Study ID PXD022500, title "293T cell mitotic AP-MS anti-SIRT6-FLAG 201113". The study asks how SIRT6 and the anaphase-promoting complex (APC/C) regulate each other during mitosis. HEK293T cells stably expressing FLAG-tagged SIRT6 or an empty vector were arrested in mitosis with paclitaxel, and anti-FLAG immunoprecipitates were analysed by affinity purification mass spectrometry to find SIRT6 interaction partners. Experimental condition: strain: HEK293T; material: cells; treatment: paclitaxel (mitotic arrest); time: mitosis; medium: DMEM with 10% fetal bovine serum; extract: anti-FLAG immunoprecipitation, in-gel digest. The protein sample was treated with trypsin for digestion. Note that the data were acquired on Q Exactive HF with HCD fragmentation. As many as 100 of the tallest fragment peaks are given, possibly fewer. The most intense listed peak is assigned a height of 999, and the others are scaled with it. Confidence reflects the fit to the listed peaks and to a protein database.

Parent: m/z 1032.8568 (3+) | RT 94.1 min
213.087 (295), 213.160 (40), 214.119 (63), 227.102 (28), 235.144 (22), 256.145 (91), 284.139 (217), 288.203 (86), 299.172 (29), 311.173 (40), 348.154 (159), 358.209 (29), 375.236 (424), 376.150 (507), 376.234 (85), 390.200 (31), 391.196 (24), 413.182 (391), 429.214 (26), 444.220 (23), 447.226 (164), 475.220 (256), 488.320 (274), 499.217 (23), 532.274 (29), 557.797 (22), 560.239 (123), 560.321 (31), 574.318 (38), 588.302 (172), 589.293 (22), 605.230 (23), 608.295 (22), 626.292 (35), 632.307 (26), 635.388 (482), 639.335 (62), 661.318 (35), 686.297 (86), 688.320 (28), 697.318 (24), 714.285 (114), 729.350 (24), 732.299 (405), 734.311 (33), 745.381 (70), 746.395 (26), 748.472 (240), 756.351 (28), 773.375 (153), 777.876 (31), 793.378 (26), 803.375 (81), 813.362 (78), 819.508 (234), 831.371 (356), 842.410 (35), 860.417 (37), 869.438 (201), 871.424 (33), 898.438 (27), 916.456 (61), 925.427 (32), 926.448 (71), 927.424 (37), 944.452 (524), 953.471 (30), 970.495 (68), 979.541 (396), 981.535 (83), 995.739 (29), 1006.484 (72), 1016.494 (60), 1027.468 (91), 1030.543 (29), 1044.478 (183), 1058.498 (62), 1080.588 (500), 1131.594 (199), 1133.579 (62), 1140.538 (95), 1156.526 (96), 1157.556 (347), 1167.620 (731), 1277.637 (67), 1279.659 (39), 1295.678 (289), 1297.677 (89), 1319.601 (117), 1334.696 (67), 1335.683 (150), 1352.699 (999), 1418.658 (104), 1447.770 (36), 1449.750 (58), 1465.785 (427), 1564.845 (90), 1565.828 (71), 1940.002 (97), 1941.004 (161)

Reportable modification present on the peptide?
Yes. Reportable: carbamidomethylation on C20.

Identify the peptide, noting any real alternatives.
1) NVPWEFGDVIPDYVLGQSTC[Carbamidomethyl]ALFLSLR (99%)

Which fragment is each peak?
288.203: y(2) | 375.236: y(3) | 488.320: y(4) | 635.388: y(5) | 748.472: y(6) | 819.508: y(7) | 979.541: y(8) | 1080.588: y(9) | 1167.620: y(10) | 1295.678: y(11) | 1352.699: y(12) | 1465.785: y(13) | 1564.845: y(14) | 1940.002: y(17) | 970.495: y(17)^2+ | 214.119: b(2) | 311.173: b(3) | 626.292: b(5) | 1044.478: b(9) | 1157.556: b(10) | 358.209: y(3)-NH3 | 639.335: y(11)-H2O^2+ | 1334.696: y(12)-H2O | 1335.683: y(12)-NH3 | 1447.770: y(13)-H2O | 813.362: b(7)-NH3 | 1140.538: b(10)-NH3 | 213.087: internal PD | 213.160: internal VI | 256.145: internal PW-CO | 284.139: internal PW | 299.172: internal LGQ | 376.150: internal PDY | 413.182: internal PWE | 475.220: internal PDYV | 588.302: internal PDYVL | 732.299: internal PWEFGD | 1941.004: y(17) M+1

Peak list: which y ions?
y2, y3, y4, y5, y6, y7, y8, y9, y10, y11, y12, y13, y14 and y17.